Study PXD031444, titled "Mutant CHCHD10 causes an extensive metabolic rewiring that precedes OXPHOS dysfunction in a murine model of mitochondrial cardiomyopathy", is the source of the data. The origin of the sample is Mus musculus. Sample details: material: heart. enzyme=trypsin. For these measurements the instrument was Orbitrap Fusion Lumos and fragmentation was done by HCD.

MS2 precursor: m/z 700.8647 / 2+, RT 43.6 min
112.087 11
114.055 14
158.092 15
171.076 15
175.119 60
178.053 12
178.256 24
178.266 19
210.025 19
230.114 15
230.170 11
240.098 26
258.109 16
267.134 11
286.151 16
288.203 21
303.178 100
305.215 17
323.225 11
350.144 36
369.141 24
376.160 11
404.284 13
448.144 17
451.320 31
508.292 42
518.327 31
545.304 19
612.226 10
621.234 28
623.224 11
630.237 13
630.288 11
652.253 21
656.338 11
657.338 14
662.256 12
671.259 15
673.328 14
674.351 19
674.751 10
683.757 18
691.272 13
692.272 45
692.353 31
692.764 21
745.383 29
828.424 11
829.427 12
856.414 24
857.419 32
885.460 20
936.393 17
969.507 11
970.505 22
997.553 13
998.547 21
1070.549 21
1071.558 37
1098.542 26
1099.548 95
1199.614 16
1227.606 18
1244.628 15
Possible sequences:
* (ac)-AGSELRAELEQR (99%)
Mods: acetylation on the N-terminus
Monoisotopic mass: 1399.7056 Da
Error: +6.6 ppm
Explained intensity: 38%
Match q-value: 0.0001
Species: Mus musculus
Measured neutral mass: 1399.715 Da
Assigned peaks:
mz,ion
175.119,y1
303.178,y2
545.304,y4
674.351,y5
745.383,y6
114.055,b1
171.076,b2
258.109,b3
656.338,b6
856.414,b8
969.507,b9
1098.542,b10
158.092,y1-NH3
286.151,y2-NH3
997.553,y8-NH3
240.098,b3-H2O
369.141,b4-H2O
230.114,a3
828.424,a8
1070.549,a10
692.353,prec-NH3^2
112.087,immonium R-NH3
829.427,a8+i